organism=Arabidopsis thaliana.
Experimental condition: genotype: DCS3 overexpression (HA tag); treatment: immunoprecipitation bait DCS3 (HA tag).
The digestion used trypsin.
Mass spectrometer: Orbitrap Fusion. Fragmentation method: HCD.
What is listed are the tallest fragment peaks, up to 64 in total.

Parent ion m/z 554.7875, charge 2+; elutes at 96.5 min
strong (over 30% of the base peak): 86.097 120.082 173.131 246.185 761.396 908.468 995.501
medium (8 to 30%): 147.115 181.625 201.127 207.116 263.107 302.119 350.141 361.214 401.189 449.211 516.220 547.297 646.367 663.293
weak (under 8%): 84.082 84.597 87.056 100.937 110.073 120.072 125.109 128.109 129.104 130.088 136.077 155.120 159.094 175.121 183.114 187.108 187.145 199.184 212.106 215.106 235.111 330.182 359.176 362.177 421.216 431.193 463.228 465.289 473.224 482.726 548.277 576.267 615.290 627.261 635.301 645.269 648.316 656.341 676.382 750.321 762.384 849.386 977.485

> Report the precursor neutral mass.
The calculation (m/z − 1.00728) × 2 returns 1107.560 Da.

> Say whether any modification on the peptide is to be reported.
No.

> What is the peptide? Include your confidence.
LSFDVWDVK
Probability correct: 99%

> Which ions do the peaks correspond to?
ion	m/z
immonium K-NH3	84.082
immonium L/I	86.097
immonium F	120.082
y1-H2O	129.104
y1-NH3	130.088
y1	147.115
immonium W	159.094
a2	173.131
b2-H2O	183.114
b2	201.127
internal SF-CO	207.116
internal DV	215.106
internal SF	235.111
y2	246.185
internal FD	263.107
internal WD	302.119
internal SFD	350.141
y3	361.214
internal FDV	362.177
internal DVW	401.189
internal SFDV	449.211
b4	463.228
internal DVWD	516.220
y4	547.297
y5	646.367
y6	761.396
y7	908.468
y8-H2O	977.485
y8	995.501

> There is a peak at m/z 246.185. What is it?
Ion y2 is the peak at m/z 246.185: the last 2 residues (VK), charge 1+.